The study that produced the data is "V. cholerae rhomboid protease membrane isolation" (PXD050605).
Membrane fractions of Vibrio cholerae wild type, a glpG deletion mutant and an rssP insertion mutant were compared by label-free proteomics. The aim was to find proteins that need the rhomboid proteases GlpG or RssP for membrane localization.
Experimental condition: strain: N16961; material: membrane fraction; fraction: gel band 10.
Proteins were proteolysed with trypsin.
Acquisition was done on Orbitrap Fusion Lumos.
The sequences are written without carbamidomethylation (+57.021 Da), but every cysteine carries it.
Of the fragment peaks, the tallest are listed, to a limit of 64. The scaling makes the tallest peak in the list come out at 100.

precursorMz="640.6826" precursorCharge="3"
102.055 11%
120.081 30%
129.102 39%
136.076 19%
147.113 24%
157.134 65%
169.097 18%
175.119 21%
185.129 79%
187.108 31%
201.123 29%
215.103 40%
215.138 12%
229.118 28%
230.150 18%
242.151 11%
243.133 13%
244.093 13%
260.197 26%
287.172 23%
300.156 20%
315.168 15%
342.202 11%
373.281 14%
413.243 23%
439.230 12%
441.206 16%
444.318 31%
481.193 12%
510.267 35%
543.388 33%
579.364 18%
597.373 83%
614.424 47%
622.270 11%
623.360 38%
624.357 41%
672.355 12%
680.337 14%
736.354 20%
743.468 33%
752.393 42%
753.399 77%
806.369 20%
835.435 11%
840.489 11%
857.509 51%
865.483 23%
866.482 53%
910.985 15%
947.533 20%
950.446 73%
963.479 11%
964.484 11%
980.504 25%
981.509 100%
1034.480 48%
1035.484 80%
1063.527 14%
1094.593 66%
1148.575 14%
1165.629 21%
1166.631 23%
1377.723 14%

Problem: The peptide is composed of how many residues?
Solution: 17 residues.

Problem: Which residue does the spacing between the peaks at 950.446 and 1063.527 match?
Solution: For a gap of 113.081, the match is leucine or isoleucine (L/I), with residue mass 113.084.

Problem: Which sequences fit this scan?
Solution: VDVTKEYDINEAVALLK
Est. probability: 0.99
Close rivals: none close

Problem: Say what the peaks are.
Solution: 950.446 b8+, 857.509 y8+, 614.424 y6+, 215.103 b2+, 129.102 y1-H2O+, 543.388 y5+, 743.468 y7+, 444.318 y4+, 187.108 a2+, 260.197 y2+, 147.113 y1+, 300.156 internal EAV, 136.076 imm. Y, 910.985 y16++, 1063.527 b9+, 373.281 y3+, 1377.723 y12+, 672.355 b6+, 242.151 internal AVA, 840.489 y8-NH3+, 102.055 imm. E
Likely also present: LALDLEIATYR [z=2] - 175.119 y1+, 185.129 b2+, 413.243 b4+, 439.230 y3+, 510.267 y4+, 752.393 y6+, 865.483 y7+, 980.504 y8+